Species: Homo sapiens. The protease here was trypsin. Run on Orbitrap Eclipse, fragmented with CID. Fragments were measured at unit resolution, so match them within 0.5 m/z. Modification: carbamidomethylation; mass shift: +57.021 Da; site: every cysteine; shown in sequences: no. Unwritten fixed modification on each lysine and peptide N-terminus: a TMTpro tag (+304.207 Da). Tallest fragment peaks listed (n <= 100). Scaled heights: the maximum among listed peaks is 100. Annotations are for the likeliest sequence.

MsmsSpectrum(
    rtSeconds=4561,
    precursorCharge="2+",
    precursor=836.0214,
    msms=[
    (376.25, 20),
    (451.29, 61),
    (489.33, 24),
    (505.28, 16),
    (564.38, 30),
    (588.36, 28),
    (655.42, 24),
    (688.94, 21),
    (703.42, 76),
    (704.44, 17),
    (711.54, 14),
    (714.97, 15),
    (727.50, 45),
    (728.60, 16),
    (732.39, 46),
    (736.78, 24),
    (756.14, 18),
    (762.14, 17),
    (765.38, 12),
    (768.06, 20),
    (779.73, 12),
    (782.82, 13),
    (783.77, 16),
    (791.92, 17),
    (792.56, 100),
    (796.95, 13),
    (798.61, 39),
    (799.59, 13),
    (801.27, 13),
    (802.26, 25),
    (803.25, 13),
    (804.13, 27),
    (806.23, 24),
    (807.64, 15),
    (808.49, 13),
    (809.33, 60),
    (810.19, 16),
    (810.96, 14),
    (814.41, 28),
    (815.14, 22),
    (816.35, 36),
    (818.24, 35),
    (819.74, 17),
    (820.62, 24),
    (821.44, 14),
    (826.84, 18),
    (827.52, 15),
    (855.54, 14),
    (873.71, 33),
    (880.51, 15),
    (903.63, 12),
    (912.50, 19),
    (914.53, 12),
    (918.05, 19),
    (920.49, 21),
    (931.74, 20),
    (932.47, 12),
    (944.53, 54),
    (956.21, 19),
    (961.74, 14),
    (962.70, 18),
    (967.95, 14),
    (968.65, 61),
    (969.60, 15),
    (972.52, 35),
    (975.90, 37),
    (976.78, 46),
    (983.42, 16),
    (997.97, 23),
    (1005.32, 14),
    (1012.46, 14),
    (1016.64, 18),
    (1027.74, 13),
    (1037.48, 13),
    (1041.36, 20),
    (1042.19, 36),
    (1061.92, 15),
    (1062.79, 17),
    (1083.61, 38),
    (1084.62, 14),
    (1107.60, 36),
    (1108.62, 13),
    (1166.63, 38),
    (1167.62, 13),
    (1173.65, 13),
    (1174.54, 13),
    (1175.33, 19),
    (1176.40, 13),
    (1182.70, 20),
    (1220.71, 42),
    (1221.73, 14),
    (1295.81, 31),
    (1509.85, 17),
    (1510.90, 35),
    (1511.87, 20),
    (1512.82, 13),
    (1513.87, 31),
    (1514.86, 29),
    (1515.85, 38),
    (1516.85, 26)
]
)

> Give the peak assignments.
[(451.29, "y1 +K"), (564.38, "y2 +I"), (727.50, "y3 +Y"), (855.54, "y4 +Q"), (968.65, "y5 +L"), (1083.61, "y6 +D"), (1182.70, "y7 +V"), (1295.81, "y8 +L"), (376.25, "b1 +A"), (489.33, "b2 +L"), (588.36, "b3 +V"), (703.42, "b4 +D"), (816.35, "b5 +L"), (944.53, "b6 +Q"), (1107.60, "b7 +Y"), (1220.71, "b8 +I"), (704.44, "b4 isotope"), (728.60, "y3 isotope"), (969.60, "y5 isotope"), (1084.62, "y6 isotope"), (1108.62, "b7 isotope"), (1221.73, "b8 isotope")]

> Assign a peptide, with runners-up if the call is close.
ALVDLQYIK (confidence 0.99)

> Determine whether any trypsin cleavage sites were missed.
No site was missed.

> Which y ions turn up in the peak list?
y1, y2, y3, y4, y5, y6, y7 and y8.